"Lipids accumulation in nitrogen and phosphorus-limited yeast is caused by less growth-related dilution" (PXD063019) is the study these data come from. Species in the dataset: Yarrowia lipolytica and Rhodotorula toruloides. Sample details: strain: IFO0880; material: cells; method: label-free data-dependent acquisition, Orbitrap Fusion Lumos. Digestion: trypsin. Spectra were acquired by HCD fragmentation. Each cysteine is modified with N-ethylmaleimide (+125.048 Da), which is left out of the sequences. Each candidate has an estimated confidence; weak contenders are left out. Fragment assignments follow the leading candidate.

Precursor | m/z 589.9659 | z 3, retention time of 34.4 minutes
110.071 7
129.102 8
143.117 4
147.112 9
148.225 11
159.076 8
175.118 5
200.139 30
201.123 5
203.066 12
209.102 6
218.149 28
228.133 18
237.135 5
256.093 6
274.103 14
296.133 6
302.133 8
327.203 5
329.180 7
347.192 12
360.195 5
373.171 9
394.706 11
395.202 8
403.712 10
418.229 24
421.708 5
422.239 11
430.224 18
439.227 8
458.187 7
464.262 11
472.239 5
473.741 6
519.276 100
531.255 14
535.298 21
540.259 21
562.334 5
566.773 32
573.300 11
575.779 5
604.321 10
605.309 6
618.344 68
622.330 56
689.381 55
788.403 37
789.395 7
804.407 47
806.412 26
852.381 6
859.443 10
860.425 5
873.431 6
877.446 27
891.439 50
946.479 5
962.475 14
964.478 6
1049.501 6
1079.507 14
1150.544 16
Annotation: 147.11 [y1 +K]; 218.15 [y2 +A]; 347.19 [y3 +E]; 418.23 [y4 +A]; 519.28 [y5 +T]; 618.34 [y6 +V]; 689.38 [y7 +A]; 804.41 [y8 +D]; 891.44 [y9 +S]; 962.48 [y10 +A]; 1049.50 [y11 +S]; 228.13 [b2 +NL]; 327.20 [b3 +V]; 464.26 [b4 +H]; 535.30 [b5 +A]; 622.33 [b6 +S]; 360.20 [b7²⁺ +P]; 806.41 [b8 +S]; 403.71 [b8²⁺]; 877.45 [b9 +A]; 439.23 [b9²⁺]; 964.48 [b10 +S]; 1079.51 [b11 +D]; 540.26 [b11²⁺]; 1150.54 [b12 +A]; 575.78 [b12²⁺]; 129.10 [y1-H2O]; 201.12 [y2-NH3]; 329.18 [y3-H2O]; 873.43 [y9-H2O]; 604.32 [b6-H2O]; 605.31 [b6-NH3]; 788.40 [b8-H2O]; 789.40 [b8-NH3]; 394.71 [b8-H2O²⁺]; 859.44 [b9-H2O]; 860.43 [b9-NH3]; 430.22 [b9-H2O²⁺]; 946.48 [b10-H2O]; 473.74 [b10-H2O²⁺]; 531.26 [b11-H2O²⁺]; 566.77 [b12-H2O²⁺]; 200.14 [a2]; 159.08 [internal AS]; 203.07 [internal SD]; 209.10 [internal HA]; 237.14 [internal VH]; 256.09 [internal ASD-H2O]; 274.10 [internal ASD]; 296.13 [internal HAS]; 302.13 [internal TAE]; 373.17 [internal SDAV]; 395.20 [internal VHAS]; 458.19 [internal PSASD]; 110.07 [immonium H]
Putative IDs: {"NLVHASPSASDAVTAEAK": 0.99}
Formula: C74H122N22O28; Theoretical neutral mass: 1766.8799 Da; Share of listed intensity explained: 94%; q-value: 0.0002; Organism: Rhodotorula toruloides; Stretches of unproven order: N1-L2